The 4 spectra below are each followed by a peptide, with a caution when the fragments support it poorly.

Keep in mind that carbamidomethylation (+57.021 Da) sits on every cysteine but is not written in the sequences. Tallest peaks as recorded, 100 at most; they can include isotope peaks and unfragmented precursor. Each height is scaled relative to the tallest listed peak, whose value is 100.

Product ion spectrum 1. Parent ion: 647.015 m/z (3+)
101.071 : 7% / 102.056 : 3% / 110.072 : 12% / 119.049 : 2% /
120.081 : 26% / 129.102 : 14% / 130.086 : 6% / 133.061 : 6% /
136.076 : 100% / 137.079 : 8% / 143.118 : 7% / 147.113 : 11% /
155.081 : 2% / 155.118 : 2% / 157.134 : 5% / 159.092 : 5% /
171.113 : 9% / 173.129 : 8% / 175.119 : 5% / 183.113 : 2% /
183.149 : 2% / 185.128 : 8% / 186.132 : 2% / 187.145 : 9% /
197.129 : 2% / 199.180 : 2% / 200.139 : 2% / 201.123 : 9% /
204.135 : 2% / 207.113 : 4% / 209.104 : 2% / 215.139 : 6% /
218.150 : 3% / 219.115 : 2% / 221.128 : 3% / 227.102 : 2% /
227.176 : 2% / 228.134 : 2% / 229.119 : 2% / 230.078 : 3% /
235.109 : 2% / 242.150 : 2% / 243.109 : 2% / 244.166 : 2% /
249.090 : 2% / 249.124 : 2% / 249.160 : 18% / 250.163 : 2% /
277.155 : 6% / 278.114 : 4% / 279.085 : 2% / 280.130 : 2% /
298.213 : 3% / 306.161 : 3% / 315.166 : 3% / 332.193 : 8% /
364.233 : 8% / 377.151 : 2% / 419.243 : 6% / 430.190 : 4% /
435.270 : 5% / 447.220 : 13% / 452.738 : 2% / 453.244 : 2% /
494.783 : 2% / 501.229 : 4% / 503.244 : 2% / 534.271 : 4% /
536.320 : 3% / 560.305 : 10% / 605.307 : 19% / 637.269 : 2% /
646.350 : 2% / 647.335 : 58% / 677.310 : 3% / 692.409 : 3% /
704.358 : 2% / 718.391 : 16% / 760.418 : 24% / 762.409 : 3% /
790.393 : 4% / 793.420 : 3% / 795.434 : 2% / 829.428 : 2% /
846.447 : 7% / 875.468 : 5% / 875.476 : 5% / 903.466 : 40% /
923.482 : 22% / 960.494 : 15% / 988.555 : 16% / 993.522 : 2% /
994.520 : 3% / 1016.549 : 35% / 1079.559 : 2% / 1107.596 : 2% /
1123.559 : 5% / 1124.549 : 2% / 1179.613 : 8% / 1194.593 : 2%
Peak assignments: no assignments
Ranked matches: unknown

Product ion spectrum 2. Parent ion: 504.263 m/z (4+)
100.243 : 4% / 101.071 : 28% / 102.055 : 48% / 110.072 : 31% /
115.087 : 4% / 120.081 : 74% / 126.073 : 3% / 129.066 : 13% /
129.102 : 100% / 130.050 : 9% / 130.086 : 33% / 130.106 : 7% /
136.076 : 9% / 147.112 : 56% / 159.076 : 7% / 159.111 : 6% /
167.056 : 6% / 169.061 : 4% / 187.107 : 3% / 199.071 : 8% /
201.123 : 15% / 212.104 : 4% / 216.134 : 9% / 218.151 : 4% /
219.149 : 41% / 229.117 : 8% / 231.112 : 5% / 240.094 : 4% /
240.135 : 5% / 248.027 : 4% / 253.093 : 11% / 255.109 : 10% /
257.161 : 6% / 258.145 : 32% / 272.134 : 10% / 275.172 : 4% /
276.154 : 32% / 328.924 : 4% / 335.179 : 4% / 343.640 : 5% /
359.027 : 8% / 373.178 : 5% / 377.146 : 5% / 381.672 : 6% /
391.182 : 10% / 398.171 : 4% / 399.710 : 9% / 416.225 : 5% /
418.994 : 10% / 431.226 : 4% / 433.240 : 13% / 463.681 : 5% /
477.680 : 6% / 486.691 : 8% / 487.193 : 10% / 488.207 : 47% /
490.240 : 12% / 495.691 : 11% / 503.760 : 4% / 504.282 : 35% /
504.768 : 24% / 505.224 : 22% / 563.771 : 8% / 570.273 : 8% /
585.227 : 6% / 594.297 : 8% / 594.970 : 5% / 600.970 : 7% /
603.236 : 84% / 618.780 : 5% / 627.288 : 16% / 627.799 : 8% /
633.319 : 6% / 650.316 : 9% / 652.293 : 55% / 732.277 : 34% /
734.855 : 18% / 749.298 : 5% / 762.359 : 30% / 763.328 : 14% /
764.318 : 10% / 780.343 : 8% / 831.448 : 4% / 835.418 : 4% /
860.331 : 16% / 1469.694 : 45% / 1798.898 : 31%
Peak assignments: no assignments
Ranked matches: unknown

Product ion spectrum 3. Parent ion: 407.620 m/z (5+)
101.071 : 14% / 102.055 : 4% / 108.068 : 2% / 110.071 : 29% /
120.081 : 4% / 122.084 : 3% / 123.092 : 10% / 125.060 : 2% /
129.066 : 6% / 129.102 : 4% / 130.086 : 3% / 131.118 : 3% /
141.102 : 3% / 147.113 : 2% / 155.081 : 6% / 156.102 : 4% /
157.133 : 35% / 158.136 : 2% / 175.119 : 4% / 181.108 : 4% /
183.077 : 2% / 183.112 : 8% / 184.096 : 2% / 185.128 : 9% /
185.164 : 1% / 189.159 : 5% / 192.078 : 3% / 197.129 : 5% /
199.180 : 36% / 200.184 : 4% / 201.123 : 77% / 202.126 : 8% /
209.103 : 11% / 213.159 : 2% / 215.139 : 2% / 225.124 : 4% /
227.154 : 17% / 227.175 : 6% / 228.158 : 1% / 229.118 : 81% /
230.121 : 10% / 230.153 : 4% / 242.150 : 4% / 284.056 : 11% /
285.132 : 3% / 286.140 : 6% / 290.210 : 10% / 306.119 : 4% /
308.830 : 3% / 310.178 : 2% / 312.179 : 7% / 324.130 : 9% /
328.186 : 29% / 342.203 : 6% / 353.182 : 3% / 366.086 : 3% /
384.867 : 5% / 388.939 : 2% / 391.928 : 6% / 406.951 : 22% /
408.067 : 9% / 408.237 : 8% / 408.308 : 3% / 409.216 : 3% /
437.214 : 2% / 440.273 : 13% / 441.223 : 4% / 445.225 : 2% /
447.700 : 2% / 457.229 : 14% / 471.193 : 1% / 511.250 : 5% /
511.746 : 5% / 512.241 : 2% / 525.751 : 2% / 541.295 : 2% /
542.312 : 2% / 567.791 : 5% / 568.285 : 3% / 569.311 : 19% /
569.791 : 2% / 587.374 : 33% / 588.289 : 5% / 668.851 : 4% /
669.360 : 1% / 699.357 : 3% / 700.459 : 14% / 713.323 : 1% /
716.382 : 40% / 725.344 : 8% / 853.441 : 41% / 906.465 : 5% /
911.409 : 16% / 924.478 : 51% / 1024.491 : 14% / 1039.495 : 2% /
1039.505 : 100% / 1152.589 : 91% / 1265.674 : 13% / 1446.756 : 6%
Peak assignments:
y1 147.11
y3 440.27
y4 569.31
y5 716.38
y6 853.44
y7 924.48
y7³⁺ 308.83
y8 1039.51
y9 1152.59
y9³⁺ 384.87
y10 1265.67
b2 229.12
b3 328.19
b4 457.23
y1-H2O 129.10
y1-NH3 130.09
y5-NH3 699.36
y7-H2O 906.47
y8-H2O²⁺ 511.25
y8-NH3²⁺ 511.75
y9-H2O²⁺ 567.79
y9-NH3²⁺ 568.29
y12-H2O 1446.76
b3-H2O 310.18
a2 201.12
int(AL-CO) 157.13
int(AH-CO) 181.11
int(AL) 185.13
int(LV-CO) 185.16
int(LI-CO) 199.18
int(AH) 209.10
int(LV) 213.16
int(LI) 227.18
int(LQ) 242.15
int(HF) 285.13
int(DAH) 324.13
int(LVE) 342.20
int(IDAH) 437.21
Imm-Q 101.07
Imm-E 102.06
Imm-H 110.07
Imm-F 120.08
int(AL-CO) iso1 158.14
int(LI-CO) iso1 200.18
a2 iso1 202.13
b2 iso1 230.12
Ranked matches:
  DLVELQALIDAHFEHRK, probability 0.99
Molecular formula: C91H144N26O27
Bonds covered: 12 of 16

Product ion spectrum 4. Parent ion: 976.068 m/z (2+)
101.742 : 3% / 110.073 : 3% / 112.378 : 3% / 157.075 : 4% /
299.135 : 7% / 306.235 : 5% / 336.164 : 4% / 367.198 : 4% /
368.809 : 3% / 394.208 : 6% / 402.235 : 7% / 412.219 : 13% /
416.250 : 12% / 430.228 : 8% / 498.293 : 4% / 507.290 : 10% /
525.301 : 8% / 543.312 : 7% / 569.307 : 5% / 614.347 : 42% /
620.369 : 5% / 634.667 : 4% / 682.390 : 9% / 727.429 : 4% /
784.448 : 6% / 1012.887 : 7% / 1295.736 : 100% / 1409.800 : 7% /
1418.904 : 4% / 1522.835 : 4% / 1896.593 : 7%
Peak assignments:
y4 416.25
y6 614.35
y7 727.43
y8 784.45
y13 1295.74
b5 430.23
b6 543.31
b4-H2O 299.14
b5-H2O 412.22
b6-H2O 525.30
a5 402.24
int(PAVMLG) 569.31
Ranked matches:
  AGSTILLPAVMLGIPTPTAK, probability 0.90
Molecular formula: C89H155N21O25S
Bonds covered: 7 of 19

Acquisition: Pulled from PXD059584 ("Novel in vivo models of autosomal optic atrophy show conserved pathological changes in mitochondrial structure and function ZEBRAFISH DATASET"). Sample source (organism): Danio rerio. 25 larval heads lysed in LYSE buffer with beads and sonication; iST kit (PreOmics) digestion; C18 nano-LC (Ultimate 3000 RSLCnano) on Q Exactive, HCD; MaxQuant label-free quantification. Sample details: material: larval heads. The peptides result from digestion with trypsin. Data were collected on Q Exactive. Charge deconvolution was applied to those fragments whose charge was readable.